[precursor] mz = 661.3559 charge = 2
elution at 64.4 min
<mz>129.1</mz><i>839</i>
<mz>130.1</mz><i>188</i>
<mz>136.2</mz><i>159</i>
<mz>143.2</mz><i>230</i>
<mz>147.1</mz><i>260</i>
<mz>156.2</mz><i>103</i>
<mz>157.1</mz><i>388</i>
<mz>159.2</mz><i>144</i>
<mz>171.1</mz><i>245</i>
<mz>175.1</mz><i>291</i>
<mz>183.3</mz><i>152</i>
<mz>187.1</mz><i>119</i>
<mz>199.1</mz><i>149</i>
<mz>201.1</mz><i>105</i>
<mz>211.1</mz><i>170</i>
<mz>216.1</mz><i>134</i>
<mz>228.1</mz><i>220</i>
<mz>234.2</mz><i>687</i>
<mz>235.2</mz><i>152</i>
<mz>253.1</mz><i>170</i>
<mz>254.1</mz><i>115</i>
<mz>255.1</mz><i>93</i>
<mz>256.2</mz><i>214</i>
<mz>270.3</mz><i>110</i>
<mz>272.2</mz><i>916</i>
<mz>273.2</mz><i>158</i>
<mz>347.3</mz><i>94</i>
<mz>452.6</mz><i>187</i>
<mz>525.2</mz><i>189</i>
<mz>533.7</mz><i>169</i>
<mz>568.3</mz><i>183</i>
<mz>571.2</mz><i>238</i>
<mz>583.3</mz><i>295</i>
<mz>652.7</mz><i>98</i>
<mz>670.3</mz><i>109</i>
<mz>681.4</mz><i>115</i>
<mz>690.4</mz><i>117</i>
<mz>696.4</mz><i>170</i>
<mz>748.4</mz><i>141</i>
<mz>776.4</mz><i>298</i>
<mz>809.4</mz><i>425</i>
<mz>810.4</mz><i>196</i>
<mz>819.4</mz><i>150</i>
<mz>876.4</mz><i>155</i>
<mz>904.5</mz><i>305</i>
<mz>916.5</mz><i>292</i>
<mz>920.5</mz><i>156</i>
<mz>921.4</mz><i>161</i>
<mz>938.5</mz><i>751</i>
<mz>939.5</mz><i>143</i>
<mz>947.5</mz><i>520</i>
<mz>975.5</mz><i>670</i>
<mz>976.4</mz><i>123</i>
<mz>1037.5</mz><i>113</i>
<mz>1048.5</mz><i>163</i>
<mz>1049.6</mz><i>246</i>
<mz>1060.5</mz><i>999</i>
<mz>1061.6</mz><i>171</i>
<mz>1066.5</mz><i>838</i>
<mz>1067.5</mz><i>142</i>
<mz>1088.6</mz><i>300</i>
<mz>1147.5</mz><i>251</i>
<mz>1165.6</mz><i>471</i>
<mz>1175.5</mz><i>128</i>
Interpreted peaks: none made
Candidate: no confident match
Neutral mass: 1320.697 Da

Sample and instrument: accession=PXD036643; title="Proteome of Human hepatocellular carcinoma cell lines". The sample under study is from Homo sapiens. Sample details: run type: fraction series; strain: HCCLM3; material: cultured cells; health: hepatocellular carcinoma; medium: DMEM with 10% fetal bovine serum; extract: whole-cell lysate tryptic peptides, high-pH reversed-phase fractionated; fraction: 5. Enzyme used for proteolysis: trypsin. Run on Q Exactive HF, fragmented with HCD. Fragment masses are of low resolution, good to about 0.5 m/z.